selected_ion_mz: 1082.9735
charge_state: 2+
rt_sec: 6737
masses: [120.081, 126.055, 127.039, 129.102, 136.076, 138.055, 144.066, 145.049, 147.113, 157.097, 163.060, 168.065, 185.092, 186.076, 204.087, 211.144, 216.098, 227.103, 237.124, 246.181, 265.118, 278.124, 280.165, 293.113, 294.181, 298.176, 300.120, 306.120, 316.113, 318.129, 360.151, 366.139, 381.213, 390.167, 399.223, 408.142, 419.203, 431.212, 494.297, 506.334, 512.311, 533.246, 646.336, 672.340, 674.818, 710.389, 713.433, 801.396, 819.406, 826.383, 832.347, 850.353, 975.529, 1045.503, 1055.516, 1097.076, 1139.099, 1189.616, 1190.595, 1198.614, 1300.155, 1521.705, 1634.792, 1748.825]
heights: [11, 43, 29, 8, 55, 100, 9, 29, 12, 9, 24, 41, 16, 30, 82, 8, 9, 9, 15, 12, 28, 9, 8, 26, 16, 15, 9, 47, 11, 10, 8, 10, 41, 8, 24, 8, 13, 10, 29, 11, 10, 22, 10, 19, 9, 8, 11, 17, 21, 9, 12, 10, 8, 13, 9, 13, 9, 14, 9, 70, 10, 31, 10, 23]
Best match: SPLTIC[Carbamidomethyl]FPEYTGSNTYEDA, 90%
Modifications: carbamidomethylation on C6
Precursor error: +0.8 ppm
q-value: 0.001
Protein's organism: Bos taurus
Precursor neutral mass: 2163.932 Da
Peptide ends: one end was not made by the enzyme
Order not fixed by the main ion series: S1-P2, P8-E9, Y10-A19
Interpreted peaks: 120.08 [F immonium], 136.08 [Y immonium], 157.10 [a2], 185.09 [b2], 280.17 [b3-H2O], 298.18 [b3], 316.11 [y3-H2O], 360.15 [TGSN internal], 381.21 [b4-H2O], 390.17 [PEY internal], 399.22 [b4], 408.14 [YED internal], 494.30 [b5-H2O], 512.31 [b5], 672.34 [b6], 801.40 [b7-H2O], 819.41 [b7], 1045.50 [b9]

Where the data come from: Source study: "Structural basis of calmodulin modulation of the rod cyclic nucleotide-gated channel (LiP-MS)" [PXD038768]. The sample derives from Bos taurus. Limited proteolysis coupled to mass spectrometry (LiP-MS) was used to map structural changes in the rod cyclic nucleotide-gated channel when it binds calmodulin, directly in native bovine rod outer segment membranes. Membrane suspensions were incubated with increasing amounts of calmodulin (0-3 ug) and briefly digested with proteinase K (LiP), or mock-treated with water as trypsin-only controls, in quadruplicates. Conditions of this sample: material: rod outer segment membranes. Protease: trypsin. Mass spectrometer Orbitrap Exploris 480, fragmentation HCD.